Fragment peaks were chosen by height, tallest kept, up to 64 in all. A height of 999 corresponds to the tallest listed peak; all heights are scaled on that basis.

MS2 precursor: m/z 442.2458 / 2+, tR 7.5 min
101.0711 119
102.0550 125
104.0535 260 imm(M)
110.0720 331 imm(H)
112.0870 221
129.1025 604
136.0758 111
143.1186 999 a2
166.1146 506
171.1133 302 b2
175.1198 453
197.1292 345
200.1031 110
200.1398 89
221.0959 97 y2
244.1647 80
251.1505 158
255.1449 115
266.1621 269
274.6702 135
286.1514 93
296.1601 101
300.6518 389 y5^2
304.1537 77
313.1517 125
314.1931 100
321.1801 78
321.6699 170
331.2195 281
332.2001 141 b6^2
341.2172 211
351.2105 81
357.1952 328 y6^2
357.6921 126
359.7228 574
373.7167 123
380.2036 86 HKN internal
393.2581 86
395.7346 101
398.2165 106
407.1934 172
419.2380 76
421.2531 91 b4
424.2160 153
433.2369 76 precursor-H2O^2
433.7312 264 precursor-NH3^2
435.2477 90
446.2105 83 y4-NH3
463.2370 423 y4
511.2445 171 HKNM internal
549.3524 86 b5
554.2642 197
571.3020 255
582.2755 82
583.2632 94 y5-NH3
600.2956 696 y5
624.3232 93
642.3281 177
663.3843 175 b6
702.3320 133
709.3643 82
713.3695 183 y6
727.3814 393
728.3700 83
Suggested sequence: GLIHKNMA [95%]
Modified residues: none
Mass error: +2.8 ppm
Matched intensity: 40%
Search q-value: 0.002
Neutral mass: 882.477 Da
Peptide ends: one end was not made by the enzyme
Residues the ladder does not order: G1-L2, M7-A8

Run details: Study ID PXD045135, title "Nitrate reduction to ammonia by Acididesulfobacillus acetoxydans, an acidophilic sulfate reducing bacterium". The sample was prepared from Acididesulfobacillus acetoxydans. The peptides result from digestion with trypsin. Spectra were acquired by HCD fragmentation; the instrument was Orbitrap Exploris 480.